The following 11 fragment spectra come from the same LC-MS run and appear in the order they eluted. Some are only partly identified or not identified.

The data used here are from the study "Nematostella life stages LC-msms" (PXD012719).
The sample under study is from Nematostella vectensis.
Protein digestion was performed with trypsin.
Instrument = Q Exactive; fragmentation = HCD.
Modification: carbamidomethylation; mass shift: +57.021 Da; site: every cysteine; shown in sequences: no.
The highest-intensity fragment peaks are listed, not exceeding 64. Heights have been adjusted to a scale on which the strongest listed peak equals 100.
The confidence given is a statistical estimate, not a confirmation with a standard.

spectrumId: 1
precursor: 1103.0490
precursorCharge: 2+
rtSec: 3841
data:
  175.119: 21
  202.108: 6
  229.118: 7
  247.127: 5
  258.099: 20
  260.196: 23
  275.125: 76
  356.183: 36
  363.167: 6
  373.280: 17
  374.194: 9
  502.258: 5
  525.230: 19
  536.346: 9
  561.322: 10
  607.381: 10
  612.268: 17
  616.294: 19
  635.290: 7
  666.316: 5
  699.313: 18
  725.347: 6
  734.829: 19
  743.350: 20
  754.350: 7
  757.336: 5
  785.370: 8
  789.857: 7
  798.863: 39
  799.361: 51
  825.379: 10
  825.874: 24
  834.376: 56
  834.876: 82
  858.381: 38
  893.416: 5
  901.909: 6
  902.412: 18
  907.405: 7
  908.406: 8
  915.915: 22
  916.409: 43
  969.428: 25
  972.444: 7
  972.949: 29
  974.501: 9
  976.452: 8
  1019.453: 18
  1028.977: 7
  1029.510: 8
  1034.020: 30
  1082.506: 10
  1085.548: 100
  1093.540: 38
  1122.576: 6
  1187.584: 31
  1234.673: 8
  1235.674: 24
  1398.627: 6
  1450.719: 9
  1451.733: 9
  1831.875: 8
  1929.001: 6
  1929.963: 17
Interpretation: HHVQNHTDLGEEAQAYILK as its M+2 isotope (likely, 80%); else HHVQNHTDLGEEAQ(+0.98)AYILK as its M+1 isotope (long shot, 20%)
Protein match: GTP:AMP phosphotransferase, mitochondrial (NEMVEDRAFT_v1g184404, A7S170); Precursor neutral mass: 2204.083 Da (M+2 peak)
Peak assignments for the leading candidate:
* 229.118 = int. DL
* 247.127 = a2
* 260.196 = y2
* 275.125 = b2
* 356.183 = b3-H2O
* 363.167 = int. QAY
* 373.280 = y3
* 374.194 = b3
* 502.258 = b4
* 536.346 = y4
* 607.381 = y5
* 616.294 = b5
* 699.313 = b12(2+)
* 734.829 = b13(2+)
* 789.857 = b14-H2O(2+)
* 798.863 = b14(2+)
* 799.361 = b14(2+) 13C
* 825.379 = b15-H2O(2+)
* 825.874 = b15-NH3(2+)
* 834.376 = b15(2+)
* 834.876 = b15(2+) 13C
* 907.405 = b16-NH3(2+)
* 915.915 = b16(2+)
* 916.409 = b16(2+) 13C
* 969.428 = b8
* 972.444 = b17(2+)
* 972.949 = b17(2+) 13C
* 1028.977 = b18(2+)
* 1082.506 = b9
* 1093.540 = prec-NH3(2+)
* 1234.673 = y11
* 1235.674 = y11 13C
* 1450.719 = y13
* 1451.733 = y13 13C
* 1929.001 = y17

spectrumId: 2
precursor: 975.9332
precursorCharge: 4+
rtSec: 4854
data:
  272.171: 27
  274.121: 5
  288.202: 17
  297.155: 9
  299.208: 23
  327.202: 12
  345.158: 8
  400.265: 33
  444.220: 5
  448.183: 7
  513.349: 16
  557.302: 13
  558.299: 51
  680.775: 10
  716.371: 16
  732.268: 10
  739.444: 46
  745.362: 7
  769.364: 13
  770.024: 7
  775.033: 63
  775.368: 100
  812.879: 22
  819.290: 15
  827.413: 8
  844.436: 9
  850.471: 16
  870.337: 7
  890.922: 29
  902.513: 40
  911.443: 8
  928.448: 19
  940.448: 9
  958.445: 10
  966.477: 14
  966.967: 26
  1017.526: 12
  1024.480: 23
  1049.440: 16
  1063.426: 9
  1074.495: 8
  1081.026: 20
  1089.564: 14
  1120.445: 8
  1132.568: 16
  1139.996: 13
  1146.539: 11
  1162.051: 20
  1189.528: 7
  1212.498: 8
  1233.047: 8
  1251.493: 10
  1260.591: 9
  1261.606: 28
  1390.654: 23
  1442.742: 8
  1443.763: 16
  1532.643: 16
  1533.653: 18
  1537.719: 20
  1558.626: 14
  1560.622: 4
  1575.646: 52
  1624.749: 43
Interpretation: GRDQCDSPFGMQNNMIDDSQITASSSKPSADPSQAR as its M+2 isotope (likely, 75%); else GRDQCDSPFGMQN(+0.98)NMIDDSQITASSSKPSADPSQAR as its M+1 isotope (long shot, 5%); else another sequence or form (long shot, 20%)
Precursor neutral mass: 3899.704 Da (M+2 peak)
Peak assignments for the leading candidate:
* 444.220 = y4-NH3
* 558.299 = y5
* 732.268 = b6
* 745.362 = y15(2+)
* 819.290 = b7
* 928.448 = y9
* 958.445 = y19-NH3(2+)
* 966.967 = y19(2+)
* 1024.480 = y20(2+)
* 1063.426 = b9
* 1081.026 = y21(2+)
* 1120.445 = b10
* 1146.539 = y22(2+)
* 1251.493 = b11
* 1260.591 = y24(2+)

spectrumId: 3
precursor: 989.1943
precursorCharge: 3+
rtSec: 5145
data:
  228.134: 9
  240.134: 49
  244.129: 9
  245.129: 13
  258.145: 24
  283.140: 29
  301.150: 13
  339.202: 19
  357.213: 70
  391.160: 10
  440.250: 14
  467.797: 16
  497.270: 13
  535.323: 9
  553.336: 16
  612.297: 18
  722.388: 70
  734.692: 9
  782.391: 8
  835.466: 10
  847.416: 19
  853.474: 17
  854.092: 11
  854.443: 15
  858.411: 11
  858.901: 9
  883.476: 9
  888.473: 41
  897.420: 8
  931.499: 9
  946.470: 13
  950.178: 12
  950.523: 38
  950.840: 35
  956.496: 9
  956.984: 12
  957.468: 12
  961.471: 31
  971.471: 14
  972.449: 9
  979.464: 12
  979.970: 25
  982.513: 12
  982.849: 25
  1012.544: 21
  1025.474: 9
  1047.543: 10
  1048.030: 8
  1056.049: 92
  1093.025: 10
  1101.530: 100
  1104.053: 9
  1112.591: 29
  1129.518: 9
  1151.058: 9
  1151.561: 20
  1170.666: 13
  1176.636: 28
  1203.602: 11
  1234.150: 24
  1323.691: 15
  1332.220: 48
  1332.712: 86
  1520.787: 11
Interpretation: DGKPVDKLPNVELDHQEDRYILTIR as its M+2 isotope (very likely, 90%)
PTMs: none; Calculated monoisotopic mass: 2962.5512 Da; Intensity explained: 58%; Bond coverage: 9 of 24; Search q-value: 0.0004; Protein match: Ig-like domain-containing protein (NEMVEDRAFT_v1g80763, A7RGM1); Precursor neutral mass: 2964.561 Da (M+2 peak); Order not shown by the fragments: G2-K3, P4-V5, N10-D14, H15-D18, R19-R25
Peak assignments:
* 240.134 = b5-H2O(2+)
* 244.129 = int. DK
* 283.140 = b3-H2O
* 301.150 = b3
* 357.213 = int. DKL
* 440.250 = int. KPVD
* 467.797 = y7(2+)
* 497.270 = b5
* 553.336 = int. PVDKL
* 612.297 = b6
* 722.388 = y11(2+)
* 835.466 = b8-H2O
* 853.474 = b8
* 888.473 = y22(3+)
* 950.178 = y24(3+)
* 950.523 = b9
* 982.513 = prec-H2O(3+)
* 982.849 = prec-NH3(3+)
* 1047.543 = b10-NH3
* 1056.049 = y17(2+)
* 1112.591 = y18(2+)
* 1176.636 = y19(2+)
* 1234.150 = y20(2+)
* 1323.691 = y22-NH3(2+)
* 1332.220 = y22(2+)
* 1332.712 = y22(2+) 13C
* 1520.787 = b14

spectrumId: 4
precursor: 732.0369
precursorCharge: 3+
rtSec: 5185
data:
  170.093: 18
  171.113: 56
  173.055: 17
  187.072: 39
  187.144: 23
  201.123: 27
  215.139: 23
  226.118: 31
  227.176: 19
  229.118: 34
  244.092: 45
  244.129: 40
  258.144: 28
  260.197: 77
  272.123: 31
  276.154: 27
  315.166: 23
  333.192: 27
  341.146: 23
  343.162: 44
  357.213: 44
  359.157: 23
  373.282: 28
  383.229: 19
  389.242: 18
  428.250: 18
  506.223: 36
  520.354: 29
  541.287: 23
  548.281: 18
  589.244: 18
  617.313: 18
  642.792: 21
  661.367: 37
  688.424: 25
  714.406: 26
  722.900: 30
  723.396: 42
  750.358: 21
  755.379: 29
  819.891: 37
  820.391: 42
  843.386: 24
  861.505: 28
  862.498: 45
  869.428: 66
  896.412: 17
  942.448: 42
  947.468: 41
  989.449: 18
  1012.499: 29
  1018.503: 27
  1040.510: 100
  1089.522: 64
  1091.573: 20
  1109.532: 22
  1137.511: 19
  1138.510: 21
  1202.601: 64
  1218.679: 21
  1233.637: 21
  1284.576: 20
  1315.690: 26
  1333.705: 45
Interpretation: IGEGVVEFESKDDLNTAIEK as its M+1 isotope (near certain, 99%)
PTMs: none; Calculated monoisotopic mass: 2192.0849 Da; Intensity explained: 33%; Bond coverage: 10 of 19; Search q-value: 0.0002; Protein match: RRM domain-containing protein (NEMVEDRAFT_v1g26678, A7SAJ5); Precursor neutral mass: 2193.089 Da (M+1 peak); Order not shown by the fragments: G4-V5, F8-E9, S10-K11, D12-A17, E19-K20
Peak assignments:
* 171.113 = b2
* 244.092 = int. GEG
* 258.144 = y2-H2O
* 276.154 = y2
* 343.162 = int. DLN
* 359.157 = int. KDD
* 389.242 = y3
* 617.313 = y11(2+)
* 755.379 = y13(2+)
* 819.891 = y14(2+)
* 820.391 = y14(2+) 13C
* 869.428 = y15(2+)
* 942.448 = b9-H2O
* 947.468 = y17(2+)
* 1018.503 = y9
* 1040.510 = y19(2+)
* 1233.637 = y11

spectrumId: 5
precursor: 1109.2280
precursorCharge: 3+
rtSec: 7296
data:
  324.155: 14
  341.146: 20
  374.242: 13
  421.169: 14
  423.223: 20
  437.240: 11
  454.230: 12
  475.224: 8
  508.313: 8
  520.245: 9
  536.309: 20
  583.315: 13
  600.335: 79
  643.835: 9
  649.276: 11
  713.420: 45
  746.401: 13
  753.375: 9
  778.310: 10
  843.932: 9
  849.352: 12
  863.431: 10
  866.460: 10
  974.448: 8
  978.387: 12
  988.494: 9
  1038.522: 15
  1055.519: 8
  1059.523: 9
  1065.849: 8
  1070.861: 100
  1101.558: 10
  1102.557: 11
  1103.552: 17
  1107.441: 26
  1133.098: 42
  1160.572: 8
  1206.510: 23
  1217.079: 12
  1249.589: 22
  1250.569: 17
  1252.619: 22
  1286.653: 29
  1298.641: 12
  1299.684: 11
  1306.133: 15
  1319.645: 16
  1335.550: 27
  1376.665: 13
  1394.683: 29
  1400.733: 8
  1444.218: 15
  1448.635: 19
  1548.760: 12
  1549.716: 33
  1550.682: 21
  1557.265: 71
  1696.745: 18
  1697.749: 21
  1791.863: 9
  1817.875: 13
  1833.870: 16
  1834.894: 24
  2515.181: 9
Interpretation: LPPEVGNLANLQEFDISRNDICDIPENIK as its M+2 isotope (very likely, 90%)
PTMs: only the fixed ones; Calculated monoisotopic mass: 3322.6504 Da; Intensity explained: 48%; Bond coverage: 11 of 28; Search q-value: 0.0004; Protein match: PDZ domain-containing protein (NEMVEDRAFT_v1g10117, A7SS78); Precursor neutral mass: 3324.662 Da (M+2 peak); Order not shown by the fragments: P3-E4, G6-L8, N10-D15, I16-D20, I21-D23, P25-E26, N27-K29
Peak assignments:
* 324.155 = int. PPE
* 341.146 = int. PEN
* 374.242 = y3
* 423.223 = int. PPEV
* 437.240 = b4
* 454.230 = int. IPEN
* 508.313 = a5
* 536.309 = b5
* 583.315 = y5-NH3
* 600.335 = y5
* 713.420 = y6
* 843.932 = y14(2+)
* 1070.861 = y28(3+)
* 1101.558 = y9
* 1102.557 = prec-H2O(3+)
* 1103.552 = b20-NH3(2+)
* 1217.079 = y20(2+)
* 1252.619 = y21(2+)
* 1306.133 = b23(2+)
* 1394.683 = y24(2+)
* 1444.218 = y25(2+)
* 1548.760 = y27-NH3(2+)
* 1557.265 = y27(2+)

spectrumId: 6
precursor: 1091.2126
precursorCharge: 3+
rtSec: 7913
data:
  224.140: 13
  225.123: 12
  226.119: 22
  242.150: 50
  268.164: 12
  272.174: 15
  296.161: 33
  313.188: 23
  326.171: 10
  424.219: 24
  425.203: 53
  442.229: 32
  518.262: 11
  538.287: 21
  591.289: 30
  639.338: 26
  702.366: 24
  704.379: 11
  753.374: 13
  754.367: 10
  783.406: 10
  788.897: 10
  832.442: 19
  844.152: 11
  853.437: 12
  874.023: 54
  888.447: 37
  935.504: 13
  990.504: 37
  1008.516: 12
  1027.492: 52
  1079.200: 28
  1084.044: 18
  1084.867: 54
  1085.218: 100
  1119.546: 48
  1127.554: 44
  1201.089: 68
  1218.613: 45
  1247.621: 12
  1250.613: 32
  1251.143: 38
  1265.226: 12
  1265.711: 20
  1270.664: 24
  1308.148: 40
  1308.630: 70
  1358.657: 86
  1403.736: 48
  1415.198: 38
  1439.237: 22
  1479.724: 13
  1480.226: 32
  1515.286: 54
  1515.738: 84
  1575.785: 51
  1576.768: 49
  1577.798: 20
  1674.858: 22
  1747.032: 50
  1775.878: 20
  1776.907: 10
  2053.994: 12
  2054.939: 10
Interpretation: QIAELTDVFSIYDTVGDGKVESAQLGEVMR as its M+1 isotope (near certain, 99%)
PTMs: none; Calculated monoisotopic mass: 3269.6126 Da; Intensity explained: 66%; Bond coverage: 20 of 29; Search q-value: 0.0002; Protein match: EF-hand domain-containing protein (NEMVEDRAFT_v1g236688, A7RVT6); Precursor neutral mass: 3270.616 Da (M+1 peak); Order not shown by the fragments: Q1-I2, Y12-D13, G16-D17, G18-K19, S22-A23, G26-R30
Peak assignments:
* 224.140 = b2-H2O
* 225.123 = b2-NH3
* 242.150 = b2
* 296.161 = b3-NH3
* 313.188 = b3
* 424.219 = b4-H2O
* 425.203 = b4-NH3
* 442.229 = b4
* 538.287 = b5-NH3
* 591.289 = y5
* 639.338 = b6-NH3
* 702.366 = y13(2+)
* 704.379 = y6
* 753.374 = b7-H2O
* 754.367 = b7-NH3
* 832.442 = y7
* 853.437 = b8-NH3
* 888.447 = y17(2+)
* 990.504 = y9
* 1027.492 = y19(2+)
* 1084.044 = y20(2+)
* 1084.867 = prec-H2O(3+)
* 1085.218 = prec-NH3(3+)
* 1119.546 = y10
* 1127.554 = y21(2+)
* 1201.089 = y22(2+)
* 1218.613 = y11
* 1250.613 = y23(2+)
* 1308.148 = y24(2+)
* 1358.657 = y25(2+)
* 1403.736 = y13
* 1415.198 = y26(2+)
* 1479.724 = y27(2+)
* 1480.226 = y27(2+) 13C
* 1575.785 = y15
* 1674.858 = y16
* 1775.878 = y17
* 2053.994 = y19

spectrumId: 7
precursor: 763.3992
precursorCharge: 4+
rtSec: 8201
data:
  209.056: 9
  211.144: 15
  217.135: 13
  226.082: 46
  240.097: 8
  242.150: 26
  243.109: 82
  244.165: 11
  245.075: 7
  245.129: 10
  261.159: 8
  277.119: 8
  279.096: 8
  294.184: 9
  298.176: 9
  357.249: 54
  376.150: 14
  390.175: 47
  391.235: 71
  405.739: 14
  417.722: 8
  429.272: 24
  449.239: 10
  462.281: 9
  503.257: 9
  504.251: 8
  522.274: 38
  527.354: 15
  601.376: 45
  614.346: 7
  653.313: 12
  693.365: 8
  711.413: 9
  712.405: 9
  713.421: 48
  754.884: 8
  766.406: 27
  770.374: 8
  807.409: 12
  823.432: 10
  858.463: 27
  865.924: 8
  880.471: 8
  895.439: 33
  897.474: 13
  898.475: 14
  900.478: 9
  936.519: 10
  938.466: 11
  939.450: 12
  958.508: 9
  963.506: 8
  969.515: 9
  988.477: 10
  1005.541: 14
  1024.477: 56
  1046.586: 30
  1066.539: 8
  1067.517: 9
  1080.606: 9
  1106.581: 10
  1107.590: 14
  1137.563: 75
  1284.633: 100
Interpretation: SIGKLDVPLSSILQDEDMTFEQPFPLK as its M+3 isotope (very likely, 90%)
PTMs: none; Calculated monoisotopic mass: 3046.5573 Da; Intensity explained: 21%; Bond coverage: 9 of 26; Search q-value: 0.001; Protein match: Uncharacterized protein (NEMVEDRAFT_v1g247335, A7STM9); Precursor neutral mass: 3049.568 Da (M+3 peak); Order not shown by the fragments: S1-D6, S10-M18, E21-Q22, P23-F24, P25-K27
Peak assignments:
* 357.249 = y3
* 405.739 = b8(2+)
* 462.281 = b9(2+)
* 601.376 = y5
* 614.346 = b6
* 712.405 = y6-NH3
* 713.421 = b7
* 858.463 = y7
* 897.474 = b17-NH3(2+)
* 1005.541 = y8
* 1080.606 = b11-NH3
* 1106.581 = y9
* 1107.590 = y9 13C

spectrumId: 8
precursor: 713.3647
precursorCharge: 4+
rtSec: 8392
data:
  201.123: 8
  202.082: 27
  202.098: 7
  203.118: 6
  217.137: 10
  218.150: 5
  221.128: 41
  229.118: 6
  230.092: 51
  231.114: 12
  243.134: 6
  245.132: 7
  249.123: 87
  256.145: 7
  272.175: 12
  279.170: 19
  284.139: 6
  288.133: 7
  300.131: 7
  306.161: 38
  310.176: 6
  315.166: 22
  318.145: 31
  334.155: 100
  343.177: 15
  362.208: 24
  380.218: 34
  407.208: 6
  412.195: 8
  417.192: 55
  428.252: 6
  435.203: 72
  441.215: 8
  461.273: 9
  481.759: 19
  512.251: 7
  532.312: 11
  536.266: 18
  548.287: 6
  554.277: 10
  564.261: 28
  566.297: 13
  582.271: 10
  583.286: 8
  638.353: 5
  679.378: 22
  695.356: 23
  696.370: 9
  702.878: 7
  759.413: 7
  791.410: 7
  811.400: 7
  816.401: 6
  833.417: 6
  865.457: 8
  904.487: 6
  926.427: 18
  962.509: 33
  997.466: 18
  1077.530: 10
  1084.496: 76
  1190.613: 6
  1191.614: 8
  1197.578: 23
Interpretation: MLVDWLGDGSQELEFTQSILRPDAK as its M+2 isotope (toss-up, 60%); else ATVSSHIDTKNLNQGGHKLGLSLEMEA (long shot, 10%); else another sequence or form (long shot, 30%)
Precursor neutral mass: 2849.430 Da (M+2 peak)
Peak assignments for the leading candidate:
* 201.123 = y2-NH3
* 217.137 = a2
* 218.150 = y2
* 245.132 = b2
* 315.166 = y3-H2O
* 441.215 = b4-H2O
* 638.353 = y11(2+)
* 702.878 = y12(2+)
* 759.413 = y13(2+)

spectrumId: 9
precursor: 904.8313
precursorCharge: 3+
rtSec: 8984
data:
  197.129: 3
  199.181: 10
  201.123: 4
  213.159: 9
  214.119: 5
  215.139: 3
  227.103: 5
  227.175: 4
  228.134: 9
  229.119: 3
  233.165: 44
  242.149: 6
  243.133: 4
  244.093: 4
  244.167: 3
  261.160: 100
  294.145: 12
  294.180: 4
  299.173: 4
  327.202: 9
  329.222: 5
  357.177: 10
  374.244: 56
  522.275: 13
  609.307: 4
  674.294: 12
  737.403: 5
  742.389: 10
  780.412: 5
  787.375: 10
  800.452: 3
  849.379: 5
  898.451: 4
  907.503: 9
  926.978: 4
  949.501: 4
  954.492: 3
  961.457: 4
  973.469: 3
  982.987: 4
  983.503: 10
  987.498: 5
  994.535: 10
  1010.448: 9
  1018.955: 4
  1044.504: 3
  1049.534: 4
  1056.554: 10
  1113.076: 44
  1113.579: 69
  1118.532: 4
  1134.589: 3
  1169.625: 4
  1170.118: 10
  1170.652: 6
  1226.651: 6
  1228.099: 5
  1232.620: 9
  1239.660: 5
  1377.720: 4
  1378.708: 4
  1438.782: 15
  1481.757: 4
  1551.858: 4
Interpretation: LFLLPEFYHITVMLSGIKSPMFK as its M+1 isotope (near certain, 99%)
PTMs: none; Calculated monoisotopic mass: 2710.4631 Da; Intensity explained: 66%; Bond coverage: 11 of 22; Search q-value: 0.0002; Protein match: Staphylococcal nuclease domain-containing protein 1 (NEMVEDRAFT_v1g183195, A7RXU0); Precursor neutral mass: 2711.472 Da (M+1 peak); Order not shown by the fragments: L1-F2, P5-H9, T11-L14, G16-I17, P20-M21, F22-K23
Peak assignments:
* 197.129 = int. IT-H2O
* 199.181 = int. LL-CO
* 201.123 = int. TV
* 215.139 = int. IT
* 227.103 = int. PE
* 227.175 = int. LL
* 233.165 = a2
* 261.160 = b2
* 294.180 = y2
* 374.244 = b3
* 522.275 = y4
* 609.307 = y5
* 674.294 = int. PEFYH
* 737.403 = y6
* 787.375 = int. PEFYHI
* 907.503 = y8
* 994.535 = y9
* 1113.076 = y19(2+)
* 1113.579 = y19(2+) 13C
* 1169.625 = y20(2+)
* 1170.118 = y20(2+) 13C
* 1438.782 = y13
* 1551.858 = y14

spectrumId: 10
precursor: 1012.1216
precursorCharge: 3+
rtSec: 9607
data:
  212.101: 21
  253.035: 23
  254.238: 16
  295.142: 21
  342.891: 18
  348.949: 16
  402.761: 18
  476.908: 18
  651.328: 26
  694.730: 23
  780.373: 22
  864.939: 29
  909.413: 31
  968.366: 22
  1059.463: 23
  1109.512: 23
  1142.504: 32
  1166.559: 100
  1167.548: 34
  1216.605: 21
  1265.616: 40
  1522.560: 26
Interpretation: TDFTQTDGAMHDAMFVVGSLEETMMLR as its M+1 isotope (toss-up, 60%); else another sequence or form (toss-up, 40%)
Precursor neutral mass: 3033.343 Da (M+1 peak)
Peak assignments:
* 651.328 = y5
* 780.373 = y6
* 909.413 = y7
* 1109.512 = y9
* 1166.559 = y10
* 1265.616 = y11

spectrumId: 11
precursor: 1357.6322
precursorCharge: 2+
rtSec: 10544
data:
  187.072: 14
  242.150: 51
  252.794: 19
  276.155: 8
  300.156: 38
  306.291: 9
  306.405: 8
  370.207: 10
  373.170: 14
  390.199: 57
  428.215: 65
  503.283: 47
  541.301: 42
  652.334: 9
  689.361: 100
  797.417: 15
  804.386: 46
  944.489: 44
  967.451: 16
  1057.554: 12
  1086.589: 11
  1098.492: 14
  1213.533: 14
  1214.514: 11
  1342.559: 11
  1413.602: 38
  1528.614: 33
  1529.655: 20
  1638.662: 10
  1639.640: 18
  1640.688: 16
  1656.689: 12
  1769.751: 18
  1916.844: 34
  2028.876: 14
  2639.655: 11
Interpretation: DALQLQQFIQDAEDMYDWLNEK as its M+1 isotope (near certain, 99%)
PTMs: none; Calculated monoisotopic mass: 2712.2377 Da; Intensity explained: 86%; Bond coverage: 18 of 21; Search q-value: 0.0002; Protein match: Spectrin beta chain (NEMVEDRAFT_v1g165235, A7S1C0); Precursor neutral mass: 2713.250 Da (M+1 peak); Order not shown by the fragments: D1-A2, E21-K22
Peak assignments:
* 187.072 = b2
* 242.150 = int. LQ
* 276.155 = y2
* 300.156 = b3
* 370.207 = int. QLQ
* 373.170 = y3-NH3
* 390.199 = y3
* 428.215 = b4
* 503.283 = y4
* 541.301 = b5
* 652.334 = b6-NH3
* 689.361 = y5
* 797.417 = b7
* 804.386 = y6
* 944.489 = b8
* 967.451 = y7
* 1098.492 = y8
* 1213.533 = y9
* 1342.559 = y10
* 1413.602 = y11
* 1528.614 = y12
* 1638.662 = y13-H2O
* 1639.640 = y13-NH3
* 1656.689 = y13
* 1769.751 = y14
* 1916.844 = y15